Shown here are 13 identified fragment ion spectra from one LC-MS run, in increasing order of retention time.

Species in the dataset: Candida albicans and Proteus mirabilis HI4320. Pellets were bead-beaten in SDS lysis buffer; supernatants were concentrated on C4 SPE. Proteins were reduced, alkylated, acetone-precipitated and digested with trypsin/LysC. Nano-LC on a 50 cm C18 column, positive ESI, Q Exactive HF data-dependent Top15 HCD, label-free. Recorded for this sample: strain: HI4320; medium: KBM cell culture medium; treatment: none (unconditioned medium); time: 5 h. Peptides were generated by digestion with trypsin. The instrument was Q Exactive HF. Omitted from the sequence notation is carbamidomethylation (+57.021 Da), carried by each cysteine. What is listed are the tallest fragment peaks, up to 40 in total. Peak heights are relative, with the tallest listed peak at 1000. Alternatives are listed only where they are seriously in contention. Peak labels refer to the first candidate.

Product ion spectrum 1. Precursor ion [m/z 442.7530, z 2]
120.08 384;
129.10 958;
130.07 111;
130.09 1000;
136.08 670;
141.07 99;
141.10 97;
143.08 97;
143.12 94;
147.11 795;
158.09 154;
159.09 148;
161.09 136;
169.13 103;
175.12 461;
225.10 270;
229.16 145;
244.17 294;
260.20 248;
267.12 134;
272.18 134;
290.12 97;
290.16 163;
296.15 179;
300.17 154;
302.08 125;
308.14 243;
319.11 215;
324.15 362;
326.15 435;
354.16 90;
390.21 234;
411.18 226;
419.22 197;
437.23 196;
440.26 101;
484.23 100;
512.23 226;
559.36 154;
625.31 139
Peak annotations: y1 +K 147.11, y2 +I 260.20, y4 +WL 559.36, b3 +TSH 326.15, b4 +W 512.23, b5 +L 625.31, y1-H2O 129.10, y1-NH3 130.09, b3-H2O 308.14, a2 161.09, a4 484.23, internal-SHW 411.18, internal-HWL 437.23, imm. W 159.09
Ranking: {"TSHWLIK": "95%"}
Explained intensity: 49%
Backbone bonds with an ion: 4 of 6
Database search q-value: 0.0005
Residues whose order the peaks leave open: T1-H3

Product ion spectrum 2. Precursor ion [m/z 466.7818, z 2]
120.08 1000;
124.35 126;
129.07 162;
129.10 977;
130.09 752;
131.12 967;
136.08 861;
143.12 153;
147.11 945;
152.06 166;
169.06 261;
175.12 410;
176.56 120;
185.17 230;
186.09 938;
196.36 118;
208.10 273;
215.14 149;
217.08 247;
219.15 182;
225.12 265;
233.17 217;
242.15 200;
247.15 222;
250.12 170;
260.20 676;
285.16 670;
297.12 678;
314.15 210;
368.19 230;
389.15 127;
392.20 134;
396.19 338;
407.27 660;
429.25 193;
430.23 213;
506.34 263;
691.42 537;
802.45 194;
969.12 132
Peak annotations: y1 +K 147.11, y2 +L 260.20, y3 +F 407.27, y4 +V 506.34, y6 +GQ 691.42, b2 +LQ 242.15, y1-H2O 129.10, y1-NH3 130.09, y7-NH3 802.45, b2-NH3 225.12, internal-GQV 285.16, internal-QGQ 314.15, imm. F 120.08
Ranking: {"LQGQVFLK": "99%"}
Explained intensity: 48%
Backbone bonds with an ion: 5 of 7
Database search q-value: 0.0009
Residues whose order the peaks leave open: L1-Q2, G3-Q4

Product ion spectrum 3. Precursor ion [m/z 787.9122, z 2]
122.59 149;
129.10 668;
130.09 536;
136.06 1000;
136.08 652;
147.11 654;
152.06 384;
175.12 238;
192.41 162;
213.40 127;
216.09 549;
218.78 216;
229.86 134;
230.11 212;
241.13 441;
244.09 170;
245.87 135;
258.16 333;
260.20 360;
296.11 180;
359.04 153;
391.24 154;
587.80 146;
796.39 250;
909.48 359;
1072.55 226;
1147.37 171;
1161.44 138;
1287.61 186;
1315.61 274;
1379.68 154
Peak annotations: y1 +K 147.11, y2 +I 260.20, b2 +TR 258.16, b8 796.39, b9 +L 909.48, b10 +Y 1072.55, b12 +NE 1315.61, y1-H2O 129.10, y1-NH3 130.09, b2-NH3 241.13, internal-NE 244.09, imm. Y 136.08
Ranking: {"TRPPGEASLYNEIK": "90%"}
Explained intensity: 52%
Backbone bonds with an ion: 6 of 13
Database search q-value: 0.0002
Residues whose order the peaks leave open: T1-R2, P3-S8, N11-E12

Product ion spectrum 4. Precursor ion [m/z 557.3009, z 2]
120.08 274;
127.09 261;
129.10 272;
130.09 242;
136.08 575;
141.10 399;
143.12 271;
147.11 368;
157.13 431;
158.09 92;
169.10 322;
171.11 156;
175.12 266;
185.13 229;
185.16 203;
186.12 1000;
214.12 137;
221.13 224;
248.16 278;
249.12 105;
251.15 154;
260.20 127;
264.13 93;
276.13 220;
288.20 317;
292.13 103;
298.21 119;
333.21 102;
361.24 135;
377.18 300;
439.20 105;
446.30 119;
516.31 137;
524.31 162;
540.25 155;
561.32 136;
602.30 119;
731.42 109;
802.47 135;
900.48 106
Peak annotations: y1 +K 147.11, y2 +T 248.16, y3 +I 361.24, y4 +Y 524.31, y7 +TFQ 900.48, b2 +NV 214.12, y1-H2O 129.10, y1-NH3 130.09, a2 186.12, internal-TFQ 377.18, internal-FQY 439.20, internal-TFQY 540.25, imm. F 120.08, imm. Y 136.08
Ranking: {"NVTFQYITK": "99%"}
Explained intensity: 45%
Backbone bonds with an ion: 5 of 8
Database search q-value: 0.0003
Residues whose order the peaks leave open: N1-V2, T3-Q5
Probably co-isolated: AIQAAVDLSVK (2+, m/z 557.83): b2 185.13, y3 333.21, y4 446.30, y5 561.32, y7 731.42, y8 802.47

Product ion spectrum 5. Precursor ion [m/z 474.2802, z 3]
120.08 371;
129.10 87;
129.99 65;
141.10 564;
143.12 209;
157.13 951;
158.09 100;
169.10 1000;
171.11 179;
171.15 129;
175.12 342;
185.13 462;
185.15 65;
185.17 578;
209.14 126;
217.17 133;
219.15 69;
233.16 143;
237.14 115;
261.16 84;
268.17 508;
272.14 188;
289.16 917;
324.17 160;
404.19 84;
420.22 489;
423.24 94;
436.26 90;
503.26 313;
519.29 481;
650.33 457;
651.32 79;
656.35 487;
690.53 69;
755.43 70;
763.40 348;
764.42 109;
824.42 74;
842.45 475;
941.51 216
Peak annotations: y1 +R 175.12, y4 +SGT 420.22, y5 +V 519.29, y6 +H 656.35, y8 +SV 842.45, y9 +V 941.51, y1-NH3 158.09, a2 185.17, internal-PAV 268.17, internal-SVH 324.17, internal-VSVH 423.24
Ranking: {"VLPAVVSVHVSGTR": "99%"}
Explained intensity: 34%
Backbone bonds with an ion: 6 of 13
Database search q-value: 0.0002
Residues whose order the peaks leave open: V1-V5, S7-V8, S11-T13

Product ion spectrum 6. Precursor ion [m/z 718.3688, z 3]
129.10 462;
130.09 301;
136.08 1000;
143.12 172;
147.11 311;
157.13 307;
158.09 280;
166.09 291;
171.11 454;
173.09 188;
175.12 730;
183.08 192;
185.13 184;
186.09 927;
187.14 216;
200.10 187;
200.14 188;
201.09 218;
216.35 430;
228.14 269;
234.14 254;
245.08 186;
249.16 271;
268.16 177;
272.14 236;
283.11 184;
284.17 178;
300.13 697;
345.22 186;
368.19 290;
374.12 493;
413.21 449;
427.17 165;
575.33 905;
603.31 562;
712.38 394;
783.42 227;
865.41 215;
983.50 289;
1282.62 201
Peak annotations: y1 +R 175.12, y5 575.33, y6 +H 712.38, y7 +A 783.42, y9 +AE 983.50, y13 1282.62, b2 +NA 186.09, b3 +N 300.13, b4 +L 413.21, b3-NH3 283.11, a2 158.09, a3 272.14
Ranking: {"NANLIVVM[+15.9949]GGNAAEAHPVGFR": "90%"}
Explained intensity: 40%
Backbone bonds with an ion: 9 of 20
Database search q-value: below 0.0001
Residues whose order the peaks leave open: N1-A2, I5-M8, G9-A12, A13-E14, P17-F20

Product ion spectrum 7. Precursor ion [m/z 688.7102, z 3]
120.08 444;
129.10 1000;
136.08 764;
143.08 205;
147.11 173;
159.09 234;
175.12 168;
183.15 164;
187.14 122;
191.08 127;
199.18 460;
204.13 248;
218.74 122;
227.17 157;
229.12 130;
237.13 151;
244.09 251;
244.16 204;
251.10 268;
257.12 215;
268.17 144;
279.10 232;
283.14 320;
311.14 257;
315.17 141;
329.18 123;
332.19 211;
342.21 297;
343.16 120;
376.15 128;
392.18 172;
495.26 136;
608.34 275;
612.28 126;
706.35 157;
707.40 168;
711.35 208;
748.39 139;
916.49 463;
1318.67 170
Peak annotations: y1 +K 147.11, y2 +G 204.13, y3 +Q 332.19, y4 +Y 495.26, y5 +L 608.34, y6 +V 707.40, y11 1318.67, b2 +IL 227.17, b3 +D 342.21, y1-H2O 129.10, y3-NH3 315.17, a2 199.18, internal-PDY 376.15, internal-LDY 392.18, internal-PDYVH 612.28, internal-PDYVHV 711.35, imm. Y 136.08
Ranking: {"ILDYIKPDYVHVLYQGK": "99%"}
Explained intensity: 50%
Backbone bonds with an ion: 9 of 16
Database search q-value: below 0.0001
Residues whose order the peaks leave open: Y4-K6, P7-H11

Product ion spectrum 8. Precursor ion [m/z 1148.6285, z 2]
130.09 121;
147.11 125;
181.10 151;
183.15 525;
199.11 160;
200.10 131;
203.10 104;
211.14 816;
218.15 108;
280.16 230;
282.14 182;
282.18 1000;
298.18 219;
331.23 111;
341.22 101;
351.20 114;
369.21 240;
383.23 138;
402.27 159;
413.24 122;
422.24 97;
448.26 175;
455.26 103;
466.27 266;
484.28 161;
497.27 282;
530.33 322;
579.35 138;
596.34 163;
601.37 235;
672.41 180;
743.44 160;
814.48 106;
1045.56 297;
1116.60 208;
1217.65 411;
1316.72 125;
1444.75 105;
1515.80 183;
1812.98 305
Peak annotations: y1 +K 147.11, y2 +A 218.15, y3 +L 331.23, y4 +A 402.27, y6 +GA 530.33, y7 +A 601.37, y8 +A 672.41, y9 +A 743.44, y10 +A 814.48, y13 +GSS 1045.56, y14 +A 1116.60, y15 +T 1217.65, y16 +V 1316.72, y18 +AQ 1515.80, y21 +PTV 1812.98, b2 +TT 203.10, b4 +PL 413.24, b5 +A 484.28, y1-NH3 130.09, b3-H2O 282.14, b5-H2O 466.27, internal-TP-H2O 181.10, internal-PL-CO 183.15, internal-TP 199.11, internal-AQ 200.10, internal-PL 211.14, internal-PTV-H2O 280.16, internal-PLA 282.18, internal-PTV 298.18, internal-APTV 369.21, internal-TPLA 383.23, internal-PTVAQ 497.27, internal-PLAPTV 579.35, internal-PTVAQV 596.34
Ranking: {"TTPLAPTVAQVTAGSSAAAAGAALAK": "99%"}
Explained intensity: 92%
Backbone bonds with an ion: 17 of 25
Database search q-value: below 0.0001
Residues whose order the peaks leave open: P3-L4, P6-V8, A9-Q10, G14-S16, G21-A22

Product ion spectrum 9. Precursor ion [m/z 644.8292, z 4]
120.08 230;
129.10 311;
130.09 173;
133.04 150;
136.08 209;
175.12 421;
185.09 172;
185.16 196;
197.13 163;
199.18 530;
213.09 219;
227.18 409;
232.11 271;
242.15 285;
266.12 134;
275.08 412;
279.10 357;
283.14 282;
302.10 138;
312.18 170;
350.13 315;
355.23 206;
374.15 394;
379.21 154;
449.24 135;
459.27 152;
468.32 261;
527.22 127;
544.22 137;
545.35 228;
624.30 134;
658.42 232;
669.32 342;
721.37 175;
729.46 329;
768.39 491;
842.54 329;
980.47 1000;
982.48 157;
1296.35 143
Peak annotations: y1 +R 175.12, y2 +H 312.18, y3 +H 449.24, y5 +GY 669.32, y6 +V 768.39, y8 +PD 980.47, b2 +II 227.18, b4 +LQ 468.32, a2 199.18, internal-DGE 302.10, internal-ILQ 355.23, internal-VNC 374.15, imm. C(cam) 133.04, imm. Y 136.08
Ranking: {"IILQLDGEEIVNCVPDVGYHHR": "90%"}
Explained intensity: 46%
Backbone bonds with an ion: 8 of 21
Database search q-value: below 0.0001
Residues whose order the peaks leave open: L3-Q4, L5-V14, P15-D16, G18-Y19

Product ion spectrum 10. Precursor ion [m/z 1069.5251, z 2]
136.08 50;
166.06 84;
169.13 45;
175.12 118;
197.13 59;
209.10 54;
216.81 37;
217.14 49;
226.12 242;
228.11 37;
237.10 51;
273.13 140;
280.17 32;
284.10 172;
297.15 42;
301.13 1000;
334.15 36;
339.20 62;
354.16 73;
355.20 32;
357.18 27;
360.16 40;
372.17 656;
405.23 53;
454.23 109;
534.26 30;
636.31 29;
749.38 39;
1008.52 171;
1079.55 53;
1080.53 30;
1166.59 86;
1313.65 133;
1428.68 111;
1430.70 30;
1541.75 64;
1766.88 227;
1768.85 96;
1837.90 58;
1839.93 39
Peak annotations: y1 +R 175.12, y3 +MV 405.23, y4 +E 534.26, y8 1008.52, y9 +A 1079.55, y10 +S 1166.59, y11 +F 1313.65, y12 +D 1428.68, y13 +I 1541.75, y15 +PQ 1766.88, y16 +A 1837.90, b2 +YH 301.13, b3 +A 372.17, b3-H2O 354.16, a2 273.13, internal-HA 209.10, internal-PQ 226.12, internal-APQ 297.15, internal-PQI 339.20, internal-QID 357.18, internal-EMV 360.16, internal-PQID 454.23, imm. Y 136.08
Ranking: {"YHAPQIDFSAPYLTEMVR": "99%"}
Explained intensity: 80%
Backbone bonds with an ion: 11 of 17
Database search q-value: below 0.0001
Residues whose order the peaks leave open: Y1-H2, P4-Q5, P11-T14, M16-V17

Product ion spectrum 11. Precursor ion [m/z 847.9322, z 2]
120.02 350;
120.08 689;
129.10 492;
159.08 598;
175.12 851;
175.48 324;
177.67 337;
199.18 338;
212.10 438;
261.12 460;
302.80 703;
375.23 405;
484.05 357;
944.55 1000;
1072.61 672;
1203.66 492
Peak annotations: y1 +R 175.12, y3 +LS 375.23, y8 944.55, y9 +Q 1072.61, y10 +M 1203.66, b2 +AS 159.08, b3-H2O 212.10, imm. F 120.08
Ranking: {"ASADFMQSLQQILSR": "90%"}
Explained intensity: 60%
Backbone bonds with an ion: 6 of 14
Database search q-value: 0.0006
Residues whose order the peaks leave open: A1-S2, A3-F5, S8-I12, L13-S14

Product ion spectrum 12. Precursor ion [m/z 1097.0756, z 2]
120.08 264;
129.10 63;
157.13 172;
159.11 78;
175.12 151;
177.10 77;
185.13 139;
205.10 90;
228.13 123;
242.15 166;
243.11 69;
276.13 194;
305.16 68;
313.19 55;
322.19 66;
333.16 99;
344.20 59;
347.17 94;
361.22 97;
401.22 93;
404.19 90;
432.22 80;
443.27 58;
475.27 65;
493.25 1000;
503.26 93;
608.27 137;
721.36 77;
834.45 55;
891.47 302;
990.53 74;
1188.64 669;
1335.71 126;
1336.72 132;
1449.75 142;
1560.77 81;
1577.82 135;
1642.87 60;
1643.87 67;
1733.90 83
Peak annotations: y1 +R 175.12, y2 +F 322.19, y4 +GN 493.25, y5 +D 608.27, y6 +I 721.36, y7 +L 834.45, y8 +G 891.47, y9 +V 990.53, y11 +PT 1188.64, y12 +F 1335.71, y13 +N 1449.75, y14 +Q 1577.82, y16 +GV 1733.90, b2 +AI 185.13, b3 +G 242.15, y2-NH3 305.16, y14-NH3 1560.77, a2 157.13, internal-GF-CO 177.10, internal-GF 205.10, internal-VQ 228.13, internal-QN 243.11, internal-GFA 276.13, internal-GFAG 333.16, imm. F 120.08, y12 M+1 1336.72
Ranking: {"AIGFAGVQNFPTVGLIDGNFR": "98%"}
Explained intensity: 82%
Backbone bonds with an ion: 15 of 20
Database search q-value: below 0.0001
Residues whose order the peaks leave open: A1-I2, F4-A5, G6-V7, P11-T12, G18-N19

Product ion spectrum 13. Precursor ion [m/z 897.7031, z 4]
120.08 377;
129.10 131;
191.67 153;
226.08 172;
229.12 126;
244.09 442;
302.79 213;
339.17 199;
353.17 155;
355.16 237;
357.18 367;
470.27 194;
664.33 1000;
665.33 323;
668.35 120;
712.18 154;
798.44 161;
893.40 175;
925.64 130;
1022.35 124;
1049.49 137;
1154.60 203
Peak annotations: y5 664.33, y7 +ND 893.40, y9 +GV 1049.49, b2 +LD 229.12, b3 +Q 357.18, b4 +L 470.27, b7 +NTL 798.44, y1-H2O 129.10, b3-H2O 339.17, internal-DQ 244.09, internal-PEQ 355.16, imm. F 120.08
Ranking: {"LDQLNTLLDGALAAGLNEINNVEFGVNDPEQYK": "90%"}
Explained intensity: 67%
Backbone bonds with an ion: 7 of 32
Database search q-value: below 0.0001
Residues whose order the peaks leave open: L1-D2, N5-L7, L8-F24, G25-V26, N27-D28, P29-K33